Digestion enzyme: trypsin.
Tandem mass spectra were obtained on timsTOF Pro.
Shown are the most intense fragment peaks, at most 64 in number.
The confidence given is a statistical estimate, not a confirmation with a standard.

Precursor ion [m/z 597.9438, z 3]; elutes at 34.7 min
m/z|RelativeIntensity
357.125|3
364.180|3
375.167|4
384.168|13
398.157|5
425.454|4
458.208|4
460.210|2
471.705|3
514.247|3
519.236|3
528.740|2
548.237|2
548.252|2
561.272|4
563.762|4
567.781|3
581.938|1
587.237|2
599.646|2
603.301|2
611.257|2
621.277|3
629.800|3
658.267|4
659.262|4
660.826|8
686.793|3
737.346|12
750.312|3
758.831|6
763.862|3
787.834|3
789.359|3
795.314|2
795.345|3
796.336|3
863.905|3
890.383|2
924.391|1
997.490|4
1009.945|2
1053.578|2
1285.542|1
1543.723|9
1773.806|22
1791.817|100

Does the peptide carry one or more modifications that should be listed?
Yes. Modification list: cyclisation to pyroglutamate on the N-terminus.

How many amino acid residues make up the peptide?
Length: 15 residues.

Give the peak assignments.
| m/z | ion |
|---|---|
| 737.346 | y6 |
| 997.490 | y8 +FL |
| 567.781 | y9 2+ +H |
| 603.301 | y10 2+ +A |
| 1543.723 | y13 +SHN |
| 587.237 | b5 |
| 658.267 | b6 +A |
| 795.314 | b7 +H |
| 471.705 | b8 2+ +F |
| 563.762 | b10 2+ +LA |
| 621.277 | b11 2+ +D |
| 758.831 | b13 2+ +QF |
| 763.862 | y13-NH3 2+ |
| 924.391 | b8-H2O |
| 519.236 | b9-H2O 2+ |
| 750.312 | b13-NH3 2+ |
| 1791.817 | prec |

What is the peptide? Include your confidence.
[Gln->pyro-Glu]-QHSHNAHFLADQFEK
Assignment confidence: very high

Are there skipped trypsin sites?
Zero.

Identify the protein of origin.
Methionine-gamma-lyase (SAMN05444388_106131, A0A1M5Q035), residues 264 to 278.

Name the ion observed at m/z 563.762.
m/z 563.762 is due to b10 2+, that is, the first 10 residues (QHSHNAHFLA), charge 2+.